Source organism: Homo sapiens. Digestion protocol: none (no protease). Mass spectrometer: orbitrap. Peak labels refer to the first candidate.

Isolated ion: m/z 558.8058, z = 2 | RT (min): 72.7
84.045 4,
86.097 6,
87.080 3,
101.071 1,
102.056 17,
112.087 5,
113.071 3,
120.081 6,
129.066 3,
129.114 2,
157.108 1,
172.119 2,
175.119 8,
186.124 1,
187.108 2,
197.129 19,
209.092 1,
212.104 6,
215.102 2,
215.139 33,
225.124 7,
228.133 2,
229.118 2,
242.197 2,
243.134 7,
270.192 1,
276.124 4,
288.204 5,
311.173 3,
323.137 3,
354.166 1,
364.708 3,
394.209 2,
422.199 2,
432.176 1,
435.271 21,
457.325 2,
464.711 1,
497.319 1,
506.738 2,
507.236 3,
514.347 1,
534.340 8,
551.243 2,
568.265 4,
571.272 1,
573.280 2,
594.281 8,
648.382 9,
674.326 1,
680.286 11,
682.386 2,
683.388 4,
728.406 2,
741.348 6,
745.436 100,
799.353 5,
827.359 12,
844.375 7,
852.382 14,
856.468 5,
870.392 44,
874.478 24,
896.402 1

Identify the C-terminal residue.
R = arginine.

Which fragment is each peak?
* 175.119 = y1+
* 288.204 = y2+
* 435.271 = y3+
* 534.340 = y4+
* 648.382 = y5+
* 745.436 = y6+
* 874.478 = y7+
* 243.134 = b2+
* 157.108 = y1-H2O+
* 270.192 = y2-H2O+
* 728.406 = y6-NH3+
* 364.708 = y6-NH3++
* 856.468 = y7-H2O+
* 225.124 = b2-H2O+
* 354.166 = b3-H2O+
* 102.056 = a1+
* 215.139 = a2+
* 212.104 = internal-PN
* 311.173 = internal-PNV
* 84.045 = imm(E-H2O)
* 86.097 = imm(L/I)
* 112.087 = imm(R-NH3)
* 120.081 = imm(F)
* 129.114 = imm(R)

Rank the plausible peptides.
{"EIEPNVFLR": "confident"}

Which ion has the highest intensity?
That's y6+ at m/z 745.436, in other words the last 6 residues (PNVFLR), charge 1+.